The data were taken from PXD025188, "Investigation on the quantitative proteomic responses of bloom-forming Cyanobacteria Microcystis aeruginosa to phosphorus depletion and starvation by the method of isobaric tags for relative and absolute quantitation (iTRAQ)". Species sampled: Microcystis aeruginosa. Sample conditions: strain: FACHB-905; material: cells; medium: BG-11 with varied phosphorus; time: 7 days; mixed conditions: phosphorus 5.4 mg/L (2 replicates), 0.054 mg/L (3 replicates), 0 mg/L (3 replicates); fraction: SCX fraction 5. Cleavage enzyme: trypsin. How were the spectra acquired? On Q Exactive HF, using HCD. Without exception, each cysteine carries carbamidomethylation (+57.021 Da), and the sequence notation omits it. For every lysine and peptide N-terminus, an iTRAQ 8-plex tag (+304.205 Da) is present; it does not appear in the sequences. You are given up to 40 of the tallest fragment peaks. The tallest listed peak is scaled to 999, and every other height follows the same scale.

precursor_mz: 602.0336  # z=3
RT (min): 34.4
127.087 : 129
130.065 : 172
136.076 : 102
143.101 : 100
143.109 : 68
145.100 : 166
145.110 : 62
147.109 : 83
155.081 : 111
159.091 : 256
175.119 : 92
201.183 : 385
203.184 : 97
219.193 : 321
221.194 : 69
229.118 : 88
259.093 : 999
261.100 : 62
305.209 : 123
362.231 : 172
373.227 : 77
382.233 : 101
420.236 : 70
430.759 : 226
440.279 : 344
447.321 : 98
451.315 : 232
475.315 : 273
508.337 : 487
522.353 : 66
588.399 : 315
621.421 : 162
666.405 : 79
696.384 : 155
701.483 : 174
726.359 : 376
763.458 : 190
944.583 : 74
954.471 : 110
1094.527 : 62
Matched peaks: 451.32 = y1; 508.34 = y2; 666.41 = y4; 763.46 = y5; 382.23 = y5^2+; 430.76 = y6^2+; 362.23 = b1; 475.32 = b2; 588.40 = b3; 701.48 = b4; 944.58 = b6; 373.23 = y5-H2O^2+; 447.32 = a2; 159.09 = imm W; 305.21 = intact tag
Plausible peptides:
- GILLWGPPGTGK (high)
Formula: C71[13C]14H138N20[15N]2O20 | Calculated monoisotopic mass: 1803.0868 Da | Mass error: -4.3 ppm | Explained intensity: 39% | Bond coverage: 9 of 11 | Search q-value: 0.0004 | Source protein: Cell division protein (ftsH, B0JPM0) | Position in protein: 396-407 | Precursor neutral mass: 1803.079 Da | Order not shown by the fragments: W5-G6, G9-T10